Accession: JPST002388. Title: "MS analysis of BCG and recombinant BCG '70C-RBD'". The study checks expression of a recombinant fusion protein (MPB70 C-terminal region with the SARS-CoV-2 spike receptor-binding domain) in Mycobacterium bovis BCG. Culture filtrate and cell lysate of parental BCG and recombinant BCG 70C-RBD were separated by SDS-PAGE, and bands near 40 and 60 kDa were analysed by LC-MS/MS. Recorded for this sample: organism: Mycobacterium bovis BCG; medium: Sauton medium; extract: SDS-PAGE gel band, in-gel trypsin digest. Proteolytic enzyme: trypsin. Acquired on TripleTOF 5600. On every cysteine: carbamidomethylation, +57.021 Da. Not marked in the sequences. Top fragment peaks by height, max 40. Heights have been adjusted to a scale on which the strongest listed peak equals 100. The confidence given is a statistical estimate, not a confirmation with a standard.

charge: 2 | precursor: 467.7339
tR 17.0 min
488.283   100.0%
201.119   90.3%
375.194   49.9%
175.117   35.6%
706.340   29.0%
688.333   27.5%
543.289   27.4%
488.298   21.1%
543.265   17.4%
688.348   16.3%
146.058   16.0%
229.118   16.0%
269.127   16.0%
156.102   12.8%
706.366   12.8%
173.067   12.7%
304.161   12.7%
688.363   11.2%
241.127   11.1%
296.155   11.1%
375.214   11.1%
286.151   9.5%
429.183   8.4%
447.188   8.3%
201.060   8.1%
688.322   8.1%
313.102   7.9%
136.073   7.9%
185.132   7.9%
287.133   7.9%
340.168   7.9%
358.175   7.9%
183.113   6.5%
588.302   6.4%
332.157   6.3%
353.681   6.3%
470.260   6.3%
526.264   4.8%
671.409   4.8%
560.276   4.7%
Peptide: DLW(diox)LAER (confidence 90%)
Elemental formula: C41H63N11O14; Precursor mass error: -2.5 ppm; Bonds covered: 5 of 6; Neutral mass: 933.453 Da; Stretches of unproven order: D1-L2
Fragment annotation: y1 at 175.12, y2 at 304.16, y3 at 375.19, y4 at 488.28, y5 at 706.34, y5^2 at 353.68, b2 at 229.12, b3 at 447.19, b4 at 560.28, y2-18 at 286.15, y2-17 at 287.13, y3-17 at 358.18, y5-18 at 688.35, b3-18 at 429.18, a2 at 201.12